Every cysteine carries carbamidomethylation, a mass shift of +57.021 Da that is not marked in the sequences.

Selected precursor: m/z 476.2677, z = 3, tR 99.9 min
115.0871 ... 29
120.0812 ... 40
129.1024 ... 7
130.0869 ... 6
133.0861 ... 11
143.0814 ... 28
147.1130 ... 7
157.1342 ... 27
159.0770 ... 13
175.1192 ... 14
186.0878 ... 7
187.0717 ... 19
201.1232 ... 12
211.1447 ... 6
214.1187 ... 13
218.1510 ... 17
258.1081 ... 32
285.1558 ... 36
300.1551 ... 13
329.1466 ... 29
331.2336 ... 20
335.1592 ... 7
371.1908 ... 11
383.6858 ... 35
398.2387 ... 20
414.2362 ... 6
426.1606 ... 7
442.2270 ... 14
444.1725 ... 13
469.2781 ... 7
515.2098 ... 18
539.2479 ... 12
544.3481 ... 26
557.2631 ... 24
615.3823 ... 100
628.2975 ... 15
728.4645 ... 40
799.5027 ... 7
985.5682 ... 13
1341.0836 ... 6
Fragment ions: 115.0871 = a2 | 129.1024 = y1-H2O | 130.0869 = y1-NH3 | 143.0814 = b2 | 147.1130 = y1 | 159.0770 = int(AD-CO) | 186.0878 = int(AN) | 187.0717 = int(AD) | 201.1232 = y2-NH3 | 214.1187 = int(NV) | 218.1510 = y2 | 258.1081 = b3 | 285.1558 = int(ANV) | 300.1551 = int(DAI) | 329.1466 = b4 | 331.2336 = y3 | 371.1908 = int(ADAI) | 398.2387 = int(IANV) | 414.2362 = a5 | 442.2270 = b5 | 539.2479 = b6-H2O | 544.3481 = y5 | 557.2631 = b6 | 615.3823 = y6 | 628.2975 = b7 | 728.4645 = y7 | 799.5027 = y8 | 985.5682 = y10
Call: AADAIDAAIANVLAK (99%)
PTMs: none
Molecular formula: C62H107N17O21
Theoretical neutral mass: 1425.7827 Da
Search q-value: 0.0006
From protein: 3-isopropylmalate dehydrogenase (leuB, A0ABX6EIH5)
Protein positions: 322-336

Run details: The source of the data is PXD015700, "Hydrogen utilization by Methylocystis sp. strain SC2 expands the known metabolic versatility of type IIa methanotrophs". Sample origin: Methylocystis hydrogenophila. Experimental condition: strain: SC2; material: cells. Peptides were produced with trypsin as the protease. Data acquired on Q Exactive.